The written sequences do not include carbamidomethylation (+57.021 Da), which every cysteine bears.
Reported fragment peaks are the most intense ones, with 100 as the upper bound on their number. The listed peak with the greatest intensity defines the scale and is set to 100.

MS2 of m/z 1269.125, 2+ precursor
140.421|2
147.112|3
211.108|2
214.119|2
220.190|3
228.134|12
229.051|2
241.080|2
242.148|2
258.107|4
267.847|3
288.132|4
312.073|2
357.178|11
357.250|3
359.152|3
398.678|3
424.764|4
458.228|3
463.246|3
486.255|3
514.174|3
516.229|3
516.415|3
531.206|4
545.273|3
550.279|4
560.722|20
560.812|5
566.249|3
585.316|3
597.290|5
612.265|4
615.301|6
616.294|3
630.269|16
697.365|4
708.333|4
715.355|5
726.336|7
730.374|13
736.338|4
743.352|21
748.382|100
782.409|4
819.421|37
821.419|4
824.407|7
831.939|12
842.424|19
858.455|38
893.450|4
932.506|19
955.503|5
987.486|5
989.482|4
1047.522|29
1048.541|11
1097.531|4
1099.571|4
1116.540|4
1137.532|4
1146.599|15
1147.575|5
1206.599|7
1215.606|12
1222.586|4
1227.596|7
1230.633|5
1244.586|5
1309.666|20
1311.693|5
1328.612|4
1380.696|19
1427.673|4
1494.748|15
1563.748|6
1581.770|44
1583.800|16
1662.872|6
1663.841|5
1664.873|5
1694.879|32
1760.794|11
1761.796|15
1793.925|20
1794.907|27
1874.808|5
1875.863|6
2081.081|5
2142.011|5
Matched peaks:
748.382  y8
1581.770  y16
819.421  y9
1694.879  y17
1047.522  y11
743.352  b7
1793.925  y18
1309.666  y13
932.506  y10
842.424  b8
1380.696  y14
630.269  b6
1494.748  y15
1146.599  y12
730.374  y8-H2O
228.134  b2
357.178  b3
726.336  b7-NH3
824.407  b8-H2O
1563.748  y16-H2O
715.355  a7
955.503  b9
550.279  y6
258.107  int(QE)
612.265  b6-H2O
458.228  b4
463.246  y5
359.152  int(QET)
147.112  y1
211.108  b2-NH3
What it could be:
* VQETGDIVISNAYVDLAPTSGTSAK at M+1 90%
Bonds covered: 18 of 24 | Protein match: Peroxisomal multifunctional enzyme type 2 (HSD17B4, P51659) | Taxon: Homo sapiens | Measured neutral mass: 2536.235 Da (M+1 peak)

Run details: The sample derives from Homo sapiens. Recorded for this sample: strain: NB4; material: cells; medium: RPMI-1640; method: label-free nanoLC-MS/MS, Q Exactive, Top10 HCD. Digestion of the proteins employed trypsin. Tandem mass spectra were obtained by HCD.